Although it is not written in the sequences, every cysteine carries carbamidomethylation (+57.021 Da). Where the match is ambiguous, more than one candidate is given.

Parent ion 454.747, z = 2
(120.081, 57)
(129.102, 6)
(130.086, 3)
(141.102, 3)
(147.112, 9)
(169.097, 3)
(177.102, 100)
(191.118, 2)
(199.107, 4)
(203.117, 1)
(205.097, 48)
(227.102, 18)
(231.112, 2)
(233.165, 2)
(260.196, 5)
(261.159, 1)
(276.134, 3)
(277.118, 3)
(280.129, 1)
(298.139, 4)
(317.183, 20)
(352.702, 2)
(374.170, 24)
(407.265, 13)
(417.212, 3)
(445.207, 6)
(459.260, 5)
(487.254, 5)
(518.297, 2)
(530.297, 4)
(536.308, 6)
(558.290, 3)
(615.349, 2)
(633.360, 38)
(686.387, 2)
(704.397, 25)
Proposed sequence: GFAPEFLK, high
Mods: none; Calculated mass: 907.4804 Da; From protein: Glycinin G2 (GY2, P04405); Position in protein: 220-227; Species: Glycine max; Cleavage: one end was not made by the enzyme; Stretches of unproven order: G1-F2
Assignments:
a2	177.102
immonium F	120.081
b2	205.097
y5	633.360
y6	704.397
internal-PEF	374.170
y5++	317.183
internal-PE	227.102
y3	407.265
y1	147.112
y4	536.308
y1-H2O	129.102
internal-FAPE	445.207
internal-PEFL	487.254
y2	260.196
internal-APE	298.139
internal-PE-CO	199.107
y1-NH3	130.086
b3	276.134
internal-EF	277.118
internal-AP-CO	141.102
internal-AP	169.097
y4-H2O	518.297
internal-FL-CO	233.165
y6-H2O	686.387
y5-H2O	615.349
y6++	352.702
internal-APE-H2O	280.129
internal-FL	261.159

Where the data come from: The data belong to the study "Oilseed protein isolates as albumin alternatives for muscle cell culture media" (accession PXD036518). Sample conditions: organism: Glycine max; material: soybean protein isolate; extract: alkaline extraction, acid precipitation, soluble at pH 7.2, ultrafiltration 3 kDa. The proteins underwent trypsin digestion. Acquisition: HCD on Orbitrap Exploris 480.